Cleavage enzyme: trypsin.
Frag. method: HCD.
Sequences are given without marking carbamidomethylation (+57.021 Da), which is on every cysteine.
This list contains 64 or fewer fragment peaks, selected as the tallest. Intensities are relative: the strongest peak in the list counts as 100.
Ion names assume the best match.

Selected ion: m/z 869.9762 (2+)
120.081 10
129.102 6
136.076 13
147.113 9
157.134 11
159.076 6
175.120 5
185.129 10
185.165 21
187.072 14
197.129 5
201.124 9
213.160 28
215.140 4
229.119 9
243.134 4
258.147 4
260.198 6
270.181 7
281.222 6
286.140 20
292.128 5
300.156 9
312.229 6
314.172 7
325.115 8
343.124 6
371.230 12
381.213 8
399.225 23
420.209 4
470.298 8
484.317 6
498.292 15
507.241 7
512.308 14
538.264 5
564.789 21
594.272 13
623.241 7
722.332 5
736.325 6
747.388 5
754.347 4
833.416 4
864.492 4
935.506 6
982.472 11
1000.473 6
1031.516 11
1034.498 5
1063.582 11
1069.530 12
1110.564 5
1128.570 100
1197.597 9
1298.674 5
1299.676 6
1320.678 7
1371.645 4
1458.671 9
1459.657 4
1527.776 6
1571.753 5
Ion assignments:
- 1128.570: y10
- 213.160: b2
- 399.225: int. IVEG
- 185.165: a2
- 564.789: y10^2
- 286.140: int. VEG
- 498.292: b5
- 1031.516: y9
- 300.156: int. EGL
- 147.113: y1
- 470.298: a5
- 312.229: b3
- 260.198: y2
- 1299.676: y12 M+1
- 129.102: y1-H2O
- 1110.564: y10-H2O
- 1298.674: y12
- 833.416: y7
ID: VIVEGLPPTGSWQDLK - confident, 99%
PTMs: none
Elemental formula: C80H127N19O24
Calculated mass: 1737.9301 Da
Intensity explained: 47%
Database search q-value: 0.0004
Neutral mass: 1737.938 Da